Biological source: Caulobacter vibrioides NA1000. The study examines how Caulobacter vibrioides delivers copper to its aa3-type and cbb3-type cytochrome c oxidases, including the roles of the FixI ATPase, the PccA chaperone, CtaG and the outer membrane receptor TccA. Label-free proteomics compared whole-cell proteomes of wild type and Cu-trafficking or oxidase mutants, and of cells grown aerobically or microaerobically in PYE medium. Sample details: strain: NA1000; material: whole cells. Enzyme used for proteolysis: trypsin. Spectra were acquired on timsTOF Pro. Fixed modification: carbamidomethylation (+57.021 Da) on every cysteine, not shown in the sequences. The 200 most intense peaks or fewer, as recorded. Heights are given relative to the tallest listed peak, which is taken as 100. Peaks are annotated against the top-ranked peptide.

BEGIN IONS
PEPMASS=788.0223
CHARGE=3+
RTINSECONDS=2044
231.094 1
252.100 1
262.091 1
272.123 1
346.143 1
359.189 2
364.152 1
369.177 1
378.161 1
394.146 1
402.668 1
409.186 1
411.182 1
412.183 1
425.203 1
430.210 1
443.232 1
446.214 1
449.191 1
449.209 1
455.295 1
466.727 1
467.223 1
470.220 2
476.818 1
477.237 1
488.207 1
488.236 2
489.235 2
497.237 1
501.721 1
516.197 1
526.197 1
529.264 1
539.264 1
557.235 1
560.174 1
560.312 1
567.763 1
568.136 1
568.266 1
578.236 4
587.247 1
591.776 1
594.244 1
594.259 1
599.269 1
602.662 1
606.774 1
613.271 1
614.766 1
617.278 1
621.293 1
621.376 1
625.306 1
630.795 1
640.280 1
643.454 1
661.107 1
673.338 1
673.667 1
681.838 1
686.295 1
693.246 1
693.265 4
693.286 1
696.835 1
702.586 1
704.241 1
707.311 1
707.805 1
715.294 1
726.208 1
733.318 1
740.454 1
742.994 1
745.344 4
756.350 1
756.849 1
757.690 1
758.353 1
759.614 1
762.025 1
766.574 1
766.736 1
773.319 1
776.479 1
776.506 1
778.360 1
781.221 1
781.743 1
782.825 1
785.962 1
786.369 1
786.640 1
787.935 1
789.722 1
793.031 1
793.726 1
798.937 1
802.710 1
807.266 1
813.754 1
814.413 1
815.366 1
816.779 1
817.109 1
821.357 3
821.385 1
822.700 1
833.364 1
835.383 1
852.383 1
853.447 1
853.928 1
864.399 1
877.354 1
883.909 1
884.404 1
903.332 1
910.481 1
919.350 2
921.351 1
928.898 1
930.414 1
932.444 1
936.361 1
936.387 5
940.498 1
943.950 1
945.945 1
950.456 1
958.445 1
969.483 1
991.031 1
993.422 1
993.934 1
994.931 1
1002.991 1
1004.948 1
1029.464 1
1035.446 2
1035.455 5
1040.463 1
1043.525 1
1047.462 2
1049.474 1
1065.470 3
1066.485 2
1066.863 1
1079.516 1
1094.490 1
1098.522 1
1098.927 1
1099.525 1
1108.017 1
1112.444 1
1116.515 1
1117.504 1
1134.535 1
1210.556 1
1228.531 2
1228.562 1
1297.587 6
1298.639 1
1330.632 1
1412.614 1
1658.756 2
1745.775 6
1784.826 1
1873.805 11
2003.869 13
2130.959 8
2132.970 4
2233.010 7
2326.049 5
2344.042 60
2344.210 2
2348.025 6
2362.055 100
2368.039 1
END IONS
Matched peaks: y3 +CNR 449.191, y4 +E 578.236, y5 +D 693.265, y6 +K 821.357, y6++ 411.182, y7 +D 936.387, y8 +V 1035.455, y9++ +V 567.763, y10 +Y 1297.587, y11 +D 1412.614, y12++ +V 756.350, y13 +F 1658.756, y14 +S 1745.775, y16 +EE 2003.869, y18 +TK 2233.010, b3 +ETK 359.189, b4 +E 488.236, b5 +E 617.278, b8 +SFV 950.456, b9 +D 1065.470, b10 +Y 1228.531, b15 1784.826, y6-NH3++ 402.668, y7-NH3 919.350, y9-H2O 1116.515, y9-NH3 1117.504, b4-H2O 470.220, b5-H2O 599.269, b6-H2O 686.295, b7-H2O 833.364, b8-H2O 932.444, b8-H2O++ 466.727, b9-H2O 1047.462, b15-H2O++ 883.909, prec 2362.055, ESF-H2O internal 346.143, ESF internal 364.152, VDYV internal 477.237, y12++ iso1 756.849, b15-H2O++ iso1 884.404
Peptide call: ETKEESFVDYVVDKDECNR
Conf.: 99%
Formula: C99H152N26O39S; Calculated mass: 2361.0431 Da; Precursor error: +0.8 ppm; Bond coverage: 15 of 18; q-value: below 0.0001; Order not fixed by the main ion series: T2-K3, C17-R19